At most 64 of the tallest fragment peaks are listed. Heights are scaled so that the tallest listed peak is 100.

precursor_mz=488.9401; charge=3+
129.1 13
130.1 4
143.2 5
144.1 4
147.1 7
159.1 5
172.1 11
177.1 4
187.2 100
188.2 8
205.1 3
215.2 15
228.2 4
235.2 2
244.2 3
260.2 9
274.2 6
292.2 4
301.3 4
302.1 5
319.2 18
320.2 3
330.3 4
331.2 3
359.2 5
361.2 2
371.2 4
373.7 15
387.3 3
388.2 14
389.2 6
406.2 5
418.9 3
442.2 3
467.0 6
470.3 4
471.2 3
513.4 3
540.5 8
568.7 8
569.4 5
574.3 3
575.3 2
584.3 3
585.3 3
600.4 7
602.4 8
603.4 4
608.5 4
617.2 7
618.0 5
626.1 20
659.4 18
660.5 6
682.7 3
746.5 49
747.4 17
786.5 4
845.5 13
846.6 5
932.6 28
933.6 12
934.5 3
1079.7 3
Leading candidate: TLNGFSVSGDVKIK
Assignment confidence: firm
Other possibilities: none
Share of listed intensity explained: 66%
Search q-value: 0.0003
Protein: SLH domain-containing protein (Ccel_3398, B8I1Q1)
Organism: Ruminiclostridium cellulolyticum
Measured neutral mass: 1463.798 Da
Residues the ladder does not order: T1-L2, D10-V11
Peak labels: y(1)-H2O+ = 129.1, y(1)+ = 147.1, a(2)+ = 187.2, b(2)+ = 215.2, y(2)+ = 260.2, y(7)++ = 373.7, y(3)+ = 388.2, y(9)++ = 467.0, y(10)++ = 540.5, y(11)++ = 568.7, y(5)+ = 602.4, y(12)++ = 626.1, y(6)+ = 659.4, y(6)+ isotope = 660.5, y(7)+ = 746.5, y(7)+ isotope = 747.4, y(8)+ = 845.5, y(8)+ isotope = 846.6, y(9)+ = 932.6, y(9)+ isotope = 933.6, y(10)+ = 1079.7

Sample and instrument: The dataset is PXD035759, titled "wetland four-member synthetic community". Recorded for this sample: organism: Ruminiclostridium cellulolyticum + Desulfovibrio vulgaris + Methanospirillum hungatei + Methanosaeta concilii; strain: H10 + Hildenborough + JF-1 + GP6; material: cells (quad-culture cell pellet); medium: modified VM medium with 10 g/L cellulose. Proteins were subjected to digestion with trypsin. Mass spectrometer LTQ Orbitrap Elite, fragmentation HCD. Low-resolution MS/MS; allow 0.5 m/z on fragment masses.